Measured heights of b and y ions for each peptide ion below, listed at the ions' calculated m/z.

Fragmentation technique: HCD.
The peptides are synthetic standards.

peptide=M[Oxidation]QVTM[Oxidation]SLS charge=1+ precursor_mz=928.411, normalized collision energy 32
276.101 915 b2
375.170 999 b3
453.201 70 y4
476.217 283 b4
554.249 88 y5
623.253 94 b5
710.285 79 b6
823.369 35 b7

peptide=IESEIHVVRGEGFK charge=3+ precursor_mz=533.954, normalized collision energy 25
147.113 22 y1
243.134 218 b2
294.181 3 y2
330.166 15 b3
347.188 1 y6++
351.203 13 y3
396.722 5 y7++
446.256 13 y8++
454.248 2 b8++
459.209 8 b4
514.785 62 y9++
532.298 1 b9++
537.267 5 y5
571.327 67 y10++
572.293 1 b5
625.330 7 b11++
635.849 47 y11++
653.841 5 b12++
679.365 999 y12++
693.368 5 y6
709.352 4 b6
727.375 12 b13++
743.886 417 y13++
792.436 13 y7
808.420 2 b7
891.505 11 y8
1028.564 8 y9

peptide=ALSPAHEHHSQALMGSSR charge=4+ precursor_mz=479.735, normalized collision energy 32
185.128 241 b2
349.183 145 y3
406.204 741 y4
537.245 999 y5
548.927 204 y15+++
577.938 394 y16+++
598.284 346 b11++
633.802 245 b12++
650.329 218 y6
721.366 201 y7
738.842 226 y13++
774.360 289 y14++
936.457 196 y9

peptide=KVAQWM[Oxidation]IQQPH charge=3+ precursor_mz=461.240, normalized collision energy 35
156.077 999 y1
228.171 39 b2
253.130 985 y2
299.208 39 b3
307.176 79 b5++
311.669 21 y5++
380.694 41 b6++
381.188 91 y3
427.266 118 b4
478.226 9 y7++
509.247 112 y4
613.346 211 b5
622.331 188 y5
760.381 62 b6
769.366 39 y6
873.465 10 b7
1001.524 6 b8

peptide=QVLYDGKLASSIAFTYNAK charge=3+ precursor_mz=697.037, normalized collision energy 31
147.113 230 y1
218.150 131 y2
228.134 383 b2
332.193 236 y3
341.218 126 b3
372.190 29 y6++
459.258 33 b8++
495.256 320 y4
551.282 23 y10++
596.304 510 y5
676.330 38 b6
707.390 25 y13++
735.901 154 y14++
743.372 699 y6
793.415 136 y15++
814.409 999 y7
874.946 147 y16++
927.493 190 y8
931.488 193 y17++
981.023 32 y18++
1014.525 203 y9
1101.557 353 y10
1172.595 306 y11
1285.679 145 y12

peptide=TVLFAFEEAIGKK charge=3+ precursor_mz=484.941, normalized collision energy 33
147.113 94 y1
201.123 654 b2
258.679 9 y5++
275.208 69 y2
314.207 85 b3
332.229 318 y3
387.721 7 y7++
445.313 212 y4
461.256 258 y8++
496.774 271 y9++
516.350 260 y5
532.313 25 b5
570.308 360 y10++
626.850 258 y11++
645.393 350 y6
676.385 9 y12++
774.436 501 y7
921.504 701 y8
992.541 999 y9
1139.609 189 y10

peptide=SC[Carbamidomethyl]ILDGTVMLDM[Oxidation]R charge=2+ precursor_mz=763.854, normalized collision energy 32
175.119 279 y1
248.070 999 b2
322.154 254 y2
361.154 407 b3
437.181 103 y3
474.238 86 b4
589.265 88 b5
640.323 32 y11++
646.286 29 b6
681.306 184 y5
780.374 123 y6
881.422 86 y7
938.443 277 y8
1053.470 360 y9
1166.554 257 y10
1279.638 89 y11

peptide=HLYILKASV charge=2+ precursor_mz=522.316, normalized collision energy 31
118.086 51 y1
205.118 210 y2
251.150 999 b2
276.155 73 y3
384.742 5 b6++
404.250 207 y4
414.214 189 b3
420.261 209 b7++
463.777 153 b8++
517.334 156 y5
527.298 271 b4
630.419 69 y6
640.382 281 b5
768.477 63 b6
793.482 340 y7
839.514 45 b7
906.566 85 y8

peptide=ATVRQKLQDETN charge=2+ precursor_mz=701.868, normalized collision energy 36
133.061 691 y1
173.092 312 b2
234.108 804 y2
342.711 38 b6++
399.253 177 b7++
428.262 637 b4
463.283 370 b8++
478.178 62 y4
520.796 467 b9++
556.320 526 b5
585.317 154 b10++
606.237 78 y5
635.841 135 b11++
684.415 999 b6
797.499 807 b7
847.416 39 y7
925.558 664 b8
1040.585 917 b9
1131.575 49 y9
1169.627 355 b10

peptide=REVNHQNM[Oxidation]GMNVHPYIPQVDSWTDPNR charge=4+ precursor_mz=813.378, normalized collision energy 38
175.119 223 y1
286.151 43 b2
318.664 81 b5++
382.694 92 b6++
386.215 999 y3
439.715 83 b7++
499.262 161 b4
501.242 61 y4
513.233 46 b8++
521.902 89 b13+++
541.743 80 b9++
602.289 101 y5
607.264 44 b10++
608.607 30 b15+++
636.321 146 b5
664.285 294 b11++
713.819 194 b12++
764.380 65 b6
782.349 126 b13++
788.369 57 y6
875.401 170 y7
878.423 51 b7
912.407 54 b15++
968.949 30 b16++
990.428 129 y8
1089.496 55 y9
1314.607 211 y11
1426.631 40 b12
1427.691 57 y12

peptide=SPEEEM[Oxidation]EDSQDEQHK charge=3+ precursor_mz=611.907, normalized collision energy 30
147.113 245 y1
185.092 639 b2
284.172 283 y2
314.135 328 b3
412.230 141 y3
436.199 539 y7++
443.177 144 b4
493.712 236 y8++
541.273 240 y4
572.220 233 b5
631.751 271 y10++
656.300 999 y5
696.273 311 y11++
719.255 263 b6
760.794 455 y12++
825.315 575 y13++
848.298 221 b7
871.390 496 y7
873.842 275 y14++
963.325 302 b8
986.417 172 y8
1115.460 147 y9